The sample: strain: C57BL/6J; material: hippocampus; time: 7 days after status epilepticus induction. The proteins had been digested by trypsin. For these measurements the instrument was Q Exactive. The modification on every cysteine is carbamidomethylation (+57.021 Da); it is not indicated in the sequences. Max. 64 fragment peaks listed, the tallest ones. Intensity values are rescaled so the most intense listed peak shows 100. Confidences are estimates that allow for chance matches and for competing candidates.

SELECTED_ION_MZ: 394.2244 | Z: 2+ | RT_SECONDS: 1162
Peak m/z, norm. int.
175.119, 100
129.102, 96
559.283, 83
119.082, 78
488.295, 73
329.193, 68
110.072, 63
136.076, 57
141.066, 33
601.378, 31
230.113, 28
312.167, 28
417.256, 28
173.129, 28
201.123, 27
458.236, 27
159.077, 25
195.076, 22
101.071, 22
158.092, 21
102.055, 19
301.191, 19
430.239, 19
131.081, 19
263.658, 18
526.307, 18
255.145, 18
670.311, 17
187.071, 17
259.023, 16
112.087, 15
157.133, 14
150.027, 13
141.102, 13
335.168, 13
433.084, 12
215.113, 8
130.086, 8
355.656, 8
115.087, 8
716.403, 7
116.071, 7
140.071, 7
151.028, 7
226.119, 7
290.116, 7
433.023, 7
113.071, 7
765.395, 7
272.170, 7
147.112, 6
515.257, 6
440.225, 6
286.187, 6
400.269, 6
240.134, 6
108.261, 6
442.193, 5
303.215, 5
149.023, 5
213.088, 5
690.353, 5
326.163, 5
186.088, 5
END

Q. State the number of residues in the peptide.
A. 7 amino acid residues.

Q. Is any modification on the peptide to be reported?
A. No, there is none to report.

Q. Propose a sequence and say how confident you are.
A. ADLANKR
Conf.: firm
Could also be: none

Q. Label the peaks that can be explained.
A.
* 112.087 = imm R-NH3
* 158.092 = y1-NH3
* 159.077 = a2
* 175.119 = y1
* 187.071 = b2
* 286.187 = y2-NH3
* 301.191 = y5²⁺
* 303.215 = y2
* 417.256 = y3
* 488.295 = y4
* 601.378 = y5
* 716.403 = y6

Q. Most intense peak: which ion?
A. For m/z 175.119, the assignment is y1: the last residue (R), charge 1+.

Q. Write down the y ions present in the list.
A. y1, y2, y3, y4, y5 and y6.

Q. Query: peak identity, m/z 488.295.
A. m/z 488.295 = y4; the last 4 residues (ANKR), charge 1+.